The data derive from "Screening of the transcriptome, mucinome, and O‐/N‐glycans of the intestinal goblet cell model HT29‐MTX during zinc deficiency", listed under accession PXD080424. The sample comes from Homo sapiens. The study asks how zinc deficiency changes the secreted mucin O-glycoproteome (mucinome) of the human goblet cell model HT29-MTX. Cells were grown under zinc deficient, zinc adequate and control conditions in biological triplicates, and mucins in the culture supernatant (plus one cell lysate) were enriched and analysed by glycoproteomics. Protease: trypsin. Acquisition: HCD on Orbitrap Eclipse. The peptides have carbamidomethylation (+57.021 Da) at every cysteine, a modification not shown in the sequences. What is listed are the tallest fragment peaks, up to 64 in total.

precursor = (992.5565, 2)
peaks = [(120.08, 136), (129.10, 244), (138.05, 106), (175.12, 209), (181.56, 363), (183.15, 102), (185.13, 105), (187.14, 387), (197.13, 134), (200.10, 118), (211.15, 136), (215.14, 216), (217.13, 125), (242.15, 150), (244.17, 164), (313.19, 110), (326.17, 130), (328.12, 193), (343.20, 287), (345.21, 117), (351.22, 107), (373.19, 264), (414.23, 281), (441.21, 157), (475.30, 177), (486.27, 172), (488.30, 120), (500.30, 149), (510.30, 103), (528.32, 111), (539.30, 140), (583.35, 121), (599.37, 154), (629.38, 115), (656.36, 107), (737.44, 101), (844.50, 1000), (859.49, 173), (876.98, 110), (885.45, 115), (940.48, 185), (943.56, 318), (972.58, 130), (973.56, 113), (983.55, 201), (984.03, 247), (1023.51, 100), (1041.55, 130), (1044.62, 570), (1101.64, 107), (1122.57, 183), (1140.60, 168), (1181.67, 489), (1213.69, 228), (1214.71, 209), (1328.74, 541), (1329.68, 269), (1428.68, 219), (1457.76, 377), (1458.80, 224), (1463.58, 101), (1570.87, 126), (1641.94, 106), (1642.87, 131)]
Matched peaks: 120.08 = imm F, 175.12 = y1, 185.13 = AL internal, 187.14 = a2, 197.13 = b2-H2O, 200.10 = QA internal, 215.14 = b2, 242.15 = LQ internal, 326.17 = b3-NH3, 343.20 = b3, 373.19 = PFQ internal, 414.23 = b4, 486.27 = PFQL internal, 510.30 = b5-NH3, 583.35 = y5-NH3, 656.36 = b6, 844.50 = y7, 876.98 = y15-NH3^2+, 940.48 = b8, 943.56 = y8, 983.55 = prec-H2O^2+, 984.03 = prec-NH3^2+, 1023.51 = b9-H2O, 1041.55 = b9, 1044.62 = y9, 1122.57 = b10-H2O, 1140.60 = b10, 1181.67 = y10, 1328.74 = y11, 1457.76 = y12, 1570.87 = y13, 1641.94 = y14
Best hit: TLQALEFHTVPFQLLAR
How sure: very strong
Chemical formula: C93H146N24O24
Calculated mass: 1983.0942 Da
Backbone bonds with an ion: 10 of 16
Species: Homo sapiens
Observed mass: 1983.098 Da
Order not shown by the fragments: T1-L2, P11-A16